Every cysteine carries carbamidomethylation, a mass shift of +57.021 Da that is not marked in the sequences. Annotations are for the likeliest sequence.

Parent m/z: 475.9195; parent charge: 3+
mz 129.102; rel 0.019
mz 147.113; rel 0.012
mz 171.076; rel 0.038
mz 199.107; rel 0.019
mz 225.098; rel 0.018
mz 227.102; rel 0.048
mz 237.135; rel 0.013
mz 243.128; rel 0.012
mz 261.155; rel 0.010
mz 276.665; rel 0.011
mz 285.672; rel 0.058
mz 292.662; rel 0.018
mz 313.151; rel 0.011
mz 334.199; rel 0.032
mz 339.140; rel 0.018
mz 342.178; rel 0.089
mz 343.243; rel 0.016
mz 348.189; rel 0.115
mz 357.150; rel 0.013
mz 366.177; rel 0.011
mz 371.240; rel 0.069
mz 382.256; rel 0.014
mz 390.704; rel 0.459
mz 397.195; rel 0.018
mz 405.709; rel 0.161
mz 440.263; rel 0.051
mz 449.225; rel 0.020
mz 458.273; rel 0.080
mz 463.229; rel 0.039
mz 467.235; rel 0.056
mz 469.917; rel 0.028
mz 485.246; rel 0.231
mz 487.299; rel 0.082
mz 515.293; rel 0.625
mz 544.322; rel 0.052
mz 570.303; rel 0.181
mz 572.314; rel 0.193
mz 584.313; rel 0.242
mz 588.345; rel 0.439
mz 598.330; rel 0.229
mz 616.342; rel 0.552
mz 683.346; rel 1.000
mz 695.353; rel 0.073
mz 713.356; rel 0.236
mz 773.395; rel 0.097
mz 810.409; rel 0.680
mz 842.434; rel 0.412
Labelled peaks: 147.113 y1, 261.155 y2, 348.189 y3, 485.246 y4, 243.128 y4 2+, 584.313 y5, 292.662 y5 2+, 713.356 y6, 810.409 y7, 405.709 y7 2+, 371.240 b3, 458.273 b4, 515.293 b5, 616.342 b6, 842.434 b8, 129.102 y1-H2O, 467.235 y4-H2O, 695.353 y6-H2O, 397.195 y7-NH3 2+, 440.263 b4-H2O, 598.330 b6-H2O, 343.243 a3, 487.299 a5, 588.345 a6, 469.917 parent-H2O 3+, 199.107 int(TP), 225.098 int(HS), 227.102 int(PE), 237.135 int(VH), 339.140 int(HSN), 366.177 int(EVH), 463.229 int(PEVH)
Call: RTLSGTPEVHSNK, almost certain
Mods: none | Mass error: -0.4 ppm | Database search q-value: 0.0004 | From protein: Collagen alpha-3(VI) chain (COL6A3, P12111) | Protein's organism: Homo sapiens | Neutral mass: 1424.737 Da | Peptide ends: one end was not made by the enzyme | Order taken from the database: R1-L3

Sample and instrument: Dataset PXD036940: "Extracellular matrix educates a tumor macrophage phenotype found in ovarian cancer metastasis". Sample origin: Homo sapiens. The sample: clinical group: ovarian cancer metastasis; extract: ECM enrichment, urea solubilization, trypsin digest. The digest was prepared with trypsin. The measurements were made on Q Exactive.